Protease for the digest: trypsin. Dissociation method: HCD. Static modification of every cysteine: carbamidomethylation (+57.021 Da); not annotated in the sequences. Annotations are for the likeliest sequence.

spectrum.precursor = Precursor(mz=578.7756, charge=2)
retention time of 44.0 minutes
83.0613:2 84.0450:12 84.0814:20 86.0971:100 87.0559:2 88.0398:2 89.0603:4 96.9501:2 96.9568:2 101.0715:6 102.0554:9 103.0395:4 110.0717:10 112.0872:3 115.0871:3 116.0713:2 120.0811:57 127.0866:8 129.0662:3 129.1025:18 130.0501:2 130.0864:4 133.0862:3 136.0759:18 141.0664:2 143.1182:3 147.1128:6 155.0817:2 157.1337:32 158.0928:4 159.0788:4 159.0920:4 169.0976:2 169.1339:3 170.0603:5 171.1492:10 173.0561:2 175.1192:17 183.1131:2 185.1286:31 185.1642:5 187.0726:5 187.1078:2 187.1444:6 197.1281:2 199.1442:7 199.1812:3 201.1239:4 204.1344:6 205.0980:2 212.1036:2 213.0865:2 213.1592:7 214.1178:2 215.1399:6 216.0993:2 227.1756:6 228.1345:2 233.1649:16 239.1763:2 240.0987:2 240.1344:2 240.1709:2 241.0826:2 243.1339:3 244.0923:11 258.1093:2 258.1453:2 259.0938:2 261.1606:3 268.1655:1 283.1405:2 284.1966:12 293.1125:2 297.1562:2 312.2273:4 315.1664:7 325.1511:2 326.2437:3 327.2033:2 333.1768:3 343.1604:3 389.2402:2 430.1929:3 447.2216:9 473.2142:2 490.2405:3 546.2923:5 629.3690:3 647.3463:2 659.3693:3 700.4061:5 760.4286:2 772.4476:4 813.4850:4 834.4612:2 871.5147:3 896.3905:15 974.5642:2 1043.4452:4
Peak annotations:
y(1) +R	175.1192
y(3) +WE	490.2405
y(7)	896.3905
b(2) +LF	261.1606
y(1)-17	158.0928
y(3)-17	473.2142
a(2)	233.1649
immonium E-18	84.0450
immonium L/I	86.0971
immonium E	102.0554
immonium R-17	112.0872
immonium F	120.0811
immonium Y	136.0759
immonium W	159.0920
Sequence: LFGGYEWER
Estimated confidence: very likely
Modifications: none; Molecular formula: C55H73N13O15; Calculated mass: 1155.5349 Da; Precursor error: +1.5 ppm; Intensity explained: 40%; Bonds covered: 3 of 8; Precursor neutral mass: 1155.537 Da; Stretches of unproven order: L1-F2, G3-E6, W7-E8
Probably mixed in: AIVVLLVNEGK, charge 2, m/z 577.86; its peaks: y(1) 147.1128, b(2) 185.1286, y(2) 204.1344, b(3) 284.1966, y(3) 333.1768, y(4) 447.2216, y(5) 546.2923, y(6) 659.3693